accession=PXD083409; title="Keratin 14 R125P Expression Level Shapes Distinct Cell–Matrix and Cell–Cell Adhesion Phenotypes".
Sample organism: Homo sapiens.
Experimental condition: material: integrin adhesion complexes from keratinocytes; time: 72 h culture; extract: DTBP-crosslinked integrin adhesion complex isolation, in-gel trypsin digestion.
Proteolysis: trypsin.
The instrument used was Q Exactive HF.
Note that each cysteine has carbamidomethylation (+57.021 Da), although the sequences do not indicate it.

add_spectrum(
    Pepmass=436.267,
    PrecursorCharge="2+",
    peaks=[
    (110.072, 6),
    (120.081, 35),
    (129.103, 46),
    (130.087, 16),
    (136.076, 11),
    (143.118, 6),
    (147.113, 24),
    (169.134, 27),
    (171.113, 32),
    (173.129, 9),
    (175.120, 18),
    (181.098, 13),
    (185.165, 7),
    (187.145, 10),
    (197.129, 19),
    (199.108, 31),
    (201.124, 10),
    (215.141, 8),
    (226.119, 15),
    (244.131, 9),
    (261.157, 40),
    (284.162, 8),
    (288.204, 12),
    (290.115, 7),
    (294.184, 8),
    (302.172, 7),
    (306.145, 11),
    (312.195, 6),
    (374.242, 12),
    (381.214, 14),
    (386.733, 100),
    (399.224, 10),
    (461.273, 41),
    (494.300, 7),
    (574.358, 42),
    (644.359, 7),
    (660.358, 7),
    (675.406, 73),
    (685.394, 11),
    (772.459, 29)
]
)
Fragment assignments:
y1+	147.113
y2+	261.157
y3+	374.242
y4+	461.273
y5+	574.358
y6+	675.406
y7+	772.459
y7++	386.733
b2+	197.129
y1-H2O+	129.103
y1-NH3+	130.087
y2-NH3+	244.131
a2+	169.134
int(PT-CO)	171.113
int(IS-CO)	173.129
int(PT-H2O)	181.098
int(TI-CO)	187.145
int(PT)	199.108
int(IS)	201.124
int(TI)	215.141
int(TIS-H2O)	284.162
int(PTI-H2O)	294.184
int(TIS)	302.172
int(PTI)	312.195
int(PTIS)	399.224
Call: VPTISINK
Confidence: confident
Mods: none
Elemental formula: C39H70N10O12
Theoretical neutral mass: 870.5175 Da
Intensity explained: 78%
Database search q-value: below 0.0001
Precursor neutral mass: 870.519 Da